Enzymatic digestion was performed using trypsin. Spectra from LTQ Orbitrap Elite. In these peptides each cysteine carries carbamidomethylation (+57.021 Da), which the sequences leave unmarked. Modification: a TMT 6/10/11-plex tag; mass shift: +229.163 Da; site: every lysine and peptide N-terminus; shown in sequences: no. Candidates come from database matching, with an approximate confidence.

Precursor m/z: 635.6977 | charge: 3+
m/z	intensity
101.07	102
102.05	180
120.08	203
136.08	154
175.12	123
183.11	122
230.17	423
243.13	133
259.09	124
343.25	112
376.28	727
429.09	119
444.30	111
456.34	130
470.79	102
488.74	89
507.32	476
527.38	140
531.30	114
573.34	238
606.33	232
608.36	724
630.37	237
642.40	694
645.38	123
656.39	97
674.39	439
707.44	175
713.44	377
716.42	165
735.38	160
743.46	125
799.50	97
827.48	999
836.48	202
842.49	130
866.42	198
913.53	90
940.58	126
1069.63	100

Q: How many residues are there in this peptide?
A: Residues: 13.

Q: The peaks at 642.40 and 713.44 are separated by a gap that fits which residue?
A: The gap comes to 71.04. The residue that fits is alanine (A), residue mass 71.04.

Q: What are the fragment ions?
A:
m/z 376.28: y1
m/z 507.32: y2
m/z 608.36: y3
m/z 707.44: y4
m/z 836.48: y5
m/z 343.25: b1
m/z 456.34: b2
m/z 527.38: b3
m/z 642.40: b4
m/z 713.44: b5
m/z 827.48: b6
m/z 243.13: internal LE
m/z 259.09: internal EE
m/z 102.05: imm. E
m/z 230.17: tag ion

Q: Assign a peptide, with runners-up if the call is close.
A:
1) LLADANLEEVTMK [very high, 99%]

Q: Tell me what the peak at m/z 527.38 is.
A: The peak at m/z 527.38 is b3: the first 3 residues (LLA), charge 1+.

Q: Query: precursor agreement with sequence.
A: Theoretical m/z 635.6971; mass error +1.0 ppm.

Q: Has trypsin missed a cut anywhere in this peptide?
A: It has none.